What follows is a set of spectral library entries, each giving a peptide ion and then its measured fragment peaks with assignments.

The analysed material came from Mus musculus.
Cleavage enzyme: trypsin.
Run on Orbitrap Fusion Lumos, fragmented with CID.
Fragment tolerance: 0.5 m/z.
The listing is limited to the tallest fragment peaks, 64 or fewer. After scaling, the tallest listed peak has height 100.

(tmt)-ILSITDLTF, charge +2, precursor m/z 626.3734
267.06;4 "y2"
375.94;3
380.09;1
399.68;1
456.20;3 "b2"
465.19;1
478.97;2
493.24;24
507.58;2
509.11;5
511.19;2
513.27;7
520.31;2
521.47;3
527.48;2
529.90;6
534.84;6
536.23;1
543.16;2 "b3"
543.81;100
544.51;7
545.70;1
553.18;3
555.07;1
560.77;4
569.03;1
570.01;2
576.78;1
578.69;1
589.74;2
590.75;1
596.13;1
598.03;3
605.01;2
608.29;13
609.39;9
610.81;1
612.95;1
614.04;1
617.46;46 "p-H2O++"
656.33;3 "b4"
742.87;1
757.49;2 "b5"
796.48;1
803.63;1
872.27;7 "b6"
985.47;18 "b7"
986.55;1 "b7 isotope"
1068.83;2
1086.34;1
How sure: 0.99

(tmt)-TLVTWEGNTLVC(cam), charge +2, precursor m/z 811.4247
277.91;8 "y2"
376.17;6
377.12;3
391.16;4 "y3"
489.24;3
492.31;3
504.17;4
505.06;4
519.70;3
543.16;11 "b3"
569.05;5
607.08;8
607.83;3
616.19;12 "a4"
617.25;4
626.43;3
638.12;4
644.19;3 "b4"
645.48;3
647.15;4
655.12;3
658.91;4
663.83;68
672.70;31
686.25;3
691.33;3
695.39;10
697.83;3
713.38;22
714.19;8
718.06;3
721.69;8
722.41;100
751.77;4
752.76;4
753.90;3
763.37;5
773.86;4
779.74;3
789.10;3
790.04;5
790.94;6
792.31;7 "y7"
793.67;18
799.46;18
802.30;12
802.94;9
830.35;10 "b5"
840.93;3
869.29;3
912.53;3
955.95;3
959.25;11 "b6"
963.46;6
964.35;9
994.29;5
1019.80;6
1028.64;4
1079.29;7 "y9"
1130.27;5 "b8"
1231.26;6
1293.32;4
1344.53;38 "b10"
1443.55;17 "b11"
How sure: 0.99

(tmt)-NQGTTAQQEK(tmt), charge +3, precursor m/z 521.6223
308.09;10
317.29;16 "y3++"
348.35;10
357.09;36 "b5-H2O++"
371.96;9
372.74;17
375.61;8
376.26;37 "y1"
381.20;22
392.62;58 "b6-H2O++"
393.36;10
401.65;20 "b6++"
408.13;11
416.93;12 "y5++"
451.95;11
456.46;16
457.18;15
458.95;6
463.43;8
465.69;11 "b7++"
467.30;10 "y6++"
472.19;15 "b2"
477.76;8
480.81;10
489.48;49
493.97;18
494.89;14
500.72;35
502.83;8
503.85;53
505.05;52
506.09;60
507.10;13
509.94;100
512.25;23 "b3-NH3"
513.01;45
513.77;7
515.66;71 "p-H2O+++"
529.69;21 "b8++"
530.77;8
539.70;11
575.16;23
576.15;22
594.43;48 "b9++"
610.30;8 "y9++"
615.82;20
630.19;12 "b4"
633.38;30 "y3"
634.58;12
640.71;14
703.59;20
704.28;8
705.04;20
712.31;10
713.36;7
731.02;11
731.77;9
761.10;7
802.28;27 "b6"
803.30;9 "b6 isotope"
850.37;9
851.28;13
930.24;9
931.14;7
How sure: 0.99

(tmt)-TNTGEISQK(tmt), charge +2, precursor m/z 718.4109
230.12;12
287.00;2
303.10;3 "a1"
331.04;8 "b1"
375.33;2
376.11;19 "y1"
417.12;2
445.14;8 "b2"
446.07;2 "b2 isotope"
486.31;2 "y2-H2O"
487.25;3
502.24;3
504.25;10 "y2"
518.20;8 "a3"
546.22;13 "b3"
591.30;35 "y3"
592.45;2 "y3 isotope"
603.30;9 "b4"
639.74;5
640.63;4
686.41;2 "y4-H2O"
687.69;16
696.25;37
697.19;3
700.14;6
700.87;8
703.47;5
704.45;38 "y4"
708.65;2
709.63;100 "p-H2O++"
732.27;34 "b5"
733.25;4 "b5 isotope"
817.33;2
833.37;7 "y5"
845.24;22 "b6"
846.17;2 "b6 isotope"
890.36;22 "y6"
891.31;4 "y6 isotope"
914.31;2 "b7-H2O"
932.38;13 "b7"
949.39;2
991.42;16 "y7"
992.43;2 "y7 isotope"
1032.18;3
1042.28;3
1043.51;2
1060.38;11 "b8"
1061.47;2 "b8 isotope"
1077.27;2
1078.52;10
1088.23;3
1105.23;19
1106.31;5
1188.42;2
1206.33;14
1207.49;2
1260.33;5
1261.37;4
1262.45;3
1263.49;3
1278.05;54
1279.32;19
1280.39;28
1281.44;15
How sure: 0.99

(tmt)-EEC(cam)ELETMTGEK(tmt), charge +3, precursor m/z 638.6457
230.06;5
376.21;35 "y1"
388.69;8
412.53;5
433.17;7
434.19;5
439.23;16 "y6-H2O++"
448.21;4 "y6++"
476.68;8
489.25;4
505.37;33 "y2"
510.17;6 "b6++"
520.38;4
541.60;12
544.19;4 "y3-H2O"
548.13;8
551.84;26 "b7-H2O++"
560.60;27
561.32;12
562.25;63 "y3"
563.28;10 "y3 isotope"
603.88;4
606.75;11
612.09;4
615.64;4
617.45;84 "b8-H2O++"
618.94;6
620.31;8 "a3"
621.35;5
623.44;6
626.57;92 "b8++"
627.65;5
629.68;26
632.55;22 "p-H2O+++"
645.32;6 "y4-H2O"
654.20;5
663.20;46 "y4"
664.26;9 "y4 isotope"
667.90;14 "b9-H2O++"
676.90;100 "b9++"
683.71;8
696.52;68 "b10-H2O++"
705.42;6
741.24;5
760.78;7 "b11-H2O++"
761.48;6
769.68;15
770.42;11
776.35;6 "y5-H2O"
777.21;8 "b4"
794.45;4 "y5"
833.38;4
843.28;6
848.23;5
877.23;4
890.21;9 "b5"
891.19;4 "b5 isotope"
1019.31;12 "b6"
1020.49;4 "b6 isotope"
1102.33;7 "b7-H2O"
1118.32;5
1120.05;16
1121.41;6
1251.12;4
How sure: 0.99